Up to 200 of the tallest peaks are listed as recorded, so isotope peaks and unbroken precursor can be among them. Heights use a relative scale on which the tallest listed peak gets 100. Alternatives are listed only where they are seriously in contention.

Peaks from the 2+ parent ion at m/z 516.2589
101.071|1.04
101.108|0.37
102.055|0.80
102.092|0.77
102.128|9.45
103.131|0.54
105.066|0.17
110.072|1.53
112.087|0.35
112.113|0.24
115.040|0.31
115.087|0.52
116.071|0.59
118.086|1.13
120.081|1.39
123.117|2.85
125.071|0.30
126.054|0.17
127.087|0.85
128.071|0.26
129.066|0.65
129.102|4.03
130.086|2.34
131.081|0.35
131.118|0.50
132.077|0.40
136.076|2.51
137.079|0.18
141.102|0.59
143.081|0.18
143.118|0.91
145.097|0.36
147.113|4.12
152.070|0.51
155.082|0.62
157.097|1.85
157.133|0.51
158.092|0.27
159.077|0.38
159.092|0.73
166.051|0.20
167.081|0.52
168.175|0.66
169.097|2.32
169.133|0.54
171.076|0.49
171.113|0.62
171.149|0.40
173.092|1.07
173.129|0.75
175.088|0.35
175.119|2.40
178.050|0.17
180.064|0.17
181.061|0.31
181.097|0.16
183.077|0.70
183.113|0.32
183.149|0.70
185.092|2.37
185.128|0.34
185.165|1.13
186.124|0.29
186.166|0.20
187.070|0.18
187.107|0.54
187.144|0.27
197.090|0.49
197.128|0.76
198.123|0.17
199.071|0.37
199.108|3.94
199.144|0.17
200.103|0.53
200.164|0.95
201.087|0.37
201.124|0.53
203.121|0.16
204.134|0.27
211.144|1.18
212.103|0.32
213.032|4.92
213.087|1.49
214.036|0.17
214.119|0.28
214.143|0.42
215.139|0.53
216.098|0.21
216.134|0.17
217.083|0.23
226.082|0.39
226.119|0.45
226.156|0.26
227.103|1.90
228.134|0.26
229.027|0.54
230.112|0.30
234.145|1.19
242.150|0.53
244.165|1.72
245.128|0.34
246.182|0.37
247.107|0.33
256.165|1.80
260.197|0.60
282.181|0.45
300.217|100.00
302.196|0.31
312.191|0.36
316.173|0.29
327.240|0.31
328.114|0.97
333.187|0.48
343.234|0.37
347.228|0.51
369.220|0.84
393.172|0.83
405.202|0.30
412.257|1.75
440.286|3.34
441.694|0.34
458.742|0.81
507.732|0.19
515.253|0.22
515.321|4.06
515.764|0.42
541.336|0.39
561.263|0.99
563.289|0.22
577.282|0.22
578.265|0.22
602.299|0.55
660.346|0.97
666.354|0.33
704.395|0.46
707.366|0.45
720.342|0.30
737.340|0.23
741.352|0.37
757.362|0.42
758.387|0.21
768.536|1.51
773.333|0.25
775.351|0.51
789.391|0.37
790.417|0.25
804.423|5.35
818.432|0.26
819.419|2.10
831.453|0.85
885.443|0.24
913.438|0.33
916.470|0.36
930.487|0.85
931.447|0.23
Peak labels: 147.113 = y1, 246.182 = y2, 343.234 = y3, 440.286 = y4, 541.336 = y5, 704.395 = y6, 819.419 = y7, 916.470 = y8, 458.742 = y8^2, 213.087 = b2, 328.114 = b3, 129.102 = y1-18, 130.086 = y1-17, 185.092 = a2, 101.108 = imm K, 136.076 = imm Y, 137.079 = imm Y M+1
Call: DPDYTPPVK (very likely, 90%)
Calculated monoisotopic mass: 1030.4971 Da | Precursor error: +5.9 ppm | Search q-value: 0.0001 | Protein match: Transcriptional repressor CTCF isoform X1 (ctcf, A0AC58HT24) | Species: Danio rerio

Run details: The sample originates from Danio rerio. Conditions of this sample: material: larval heads. Protease used: trypsin. The instrument was Q Exactive. Fragment peaks have been charge-reduced to 1+ wherever their charge could be determined.